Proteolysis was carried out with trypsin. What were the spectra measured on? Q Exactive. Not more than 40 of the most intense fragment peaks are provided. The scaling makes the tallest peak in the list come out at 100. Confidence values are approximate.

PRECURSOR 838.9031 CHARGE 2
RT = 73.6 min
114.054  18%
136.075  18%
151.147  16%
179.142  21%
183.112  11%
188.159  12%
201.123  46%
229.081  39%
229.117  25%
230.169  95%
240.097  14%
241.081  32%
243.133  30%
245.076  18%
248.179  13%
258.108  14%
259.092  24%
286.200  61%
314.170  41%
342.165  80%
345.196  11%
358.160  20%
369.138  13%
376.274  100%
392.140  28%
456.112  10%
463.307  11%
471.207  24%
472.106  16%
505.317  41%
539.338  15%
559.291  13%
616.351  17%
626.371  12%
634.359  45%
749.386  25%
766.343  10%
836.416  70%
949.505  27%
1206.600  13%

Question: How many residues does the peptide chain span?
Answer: Number of residues: 12.

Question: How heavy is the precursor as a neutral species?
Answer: Take the m/z, subtract 1.00728, multiply what remains by 2, and you get 1675.792 Da.

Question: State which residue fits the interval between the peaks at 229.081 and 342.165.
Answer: The residue mass of leucine or isoleucine (L/I) is 113.084, which matches the gap of 113.084.

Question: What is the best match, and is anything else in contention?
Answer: [+42.0106]-ADLEEQLSDEEK[+229.1629] (prob. 99%)

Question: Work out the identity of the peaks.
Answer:
376.274 y1
505.317 y2
634.359 y3
749.386 y4
836.416 y5
949.505 y6
1206.600 y8
114.054 b1
229.081 b2
342.165 b3
471.207 b4
616.351 y3-H2O
314.170 a3
183.112 int. LS-H2O
201.123 int. LS
229.117 int. DL
240.097 int. EQ-H2O
241.081 int. EE-H2O
243.133 int. LE
245.076 int. DE
258.108 int. EQ
259.092 int. EE
358.160 int. DLE
230.169 whole tag

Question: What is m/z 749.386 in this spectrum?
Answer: The peak at m/z 749.386 belongs to y4, i.e. the last 4 residues (DEEK), charge 1+.

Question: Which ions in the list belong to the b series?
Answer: b1, b2, b3 and b4.

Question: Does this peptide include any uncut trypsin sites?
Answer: Missed cleavages: none.